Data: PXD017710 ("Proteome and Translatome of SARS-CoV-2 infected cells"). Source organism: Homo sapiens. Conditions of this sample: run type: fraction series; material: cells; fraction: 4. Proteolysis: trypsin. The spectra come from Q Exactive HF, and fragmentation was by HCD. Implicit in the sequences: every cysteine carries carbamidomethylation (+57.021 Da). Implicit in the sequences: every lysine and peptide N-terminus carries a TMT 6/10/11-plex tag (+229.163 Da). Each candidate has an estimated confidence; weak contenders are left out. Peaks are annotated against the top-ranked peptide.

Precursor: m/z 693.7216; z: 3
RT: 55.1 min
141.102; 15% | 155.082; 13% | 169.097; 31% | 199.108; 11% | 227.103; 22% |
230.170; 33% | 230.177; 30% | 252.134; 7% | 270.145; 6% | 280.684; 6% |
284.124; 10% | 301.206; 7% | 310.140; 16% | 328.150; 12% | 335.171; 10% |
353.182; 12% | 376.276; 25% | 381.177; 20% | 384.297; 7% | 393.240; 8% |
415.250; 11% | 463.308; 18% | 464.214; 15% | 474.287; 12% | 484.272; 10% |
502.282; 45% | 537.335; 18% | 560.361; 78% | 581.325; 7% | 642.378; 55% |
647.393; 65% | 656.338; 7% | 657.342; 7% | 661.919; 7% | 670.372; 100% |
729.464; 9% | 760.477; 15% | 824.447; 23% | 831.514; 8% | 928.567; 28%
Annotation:
376.276 → y1 +K
463.308 → y2 +S
560.361 → y3 +P
280.684 → y3 2+
647.393 → y4 +S
760.477 → y5 +I
831.514 → y6 +A
928.567 → y7 +P
301.206 → b1 +A
415.250 → b3 +GG
502.282 → b4 +S
670.372 → b6 +PA
824.447 → b8 +PG
484.272 → b4-H2O
581.325 → b5-H2O
474.287 → a4
642.378 → a6
141.102 → internal PA-CO
155.082 → internal PG
169.097 → internal PA
199.108 → internal TP
227.103 → internal PE
252.134 → internal PGP
270.145 → internal TPA
284.124 → internal GPE
310.140 → internal PET-H2O
328.150 → internal PET
353.182 → internal SPAP
381.177 → internal PGPE
230.170 → cleaved tag
Sequence: AGGSPAPGPETPAISPSK (99%)
Mods: only the fixed ones
Precursor error: +0.8 ppm
Intensity explained: 86%
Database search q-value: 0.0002
Protein match: Deoxyuridine 5'-triphosphate nucleotidohydrolase, mitochondrial (DUT, P33316)
Protein's organism: Homo sapiens
Residues whose order the peaks leave open: P5-A6, P7-G8, P9-T11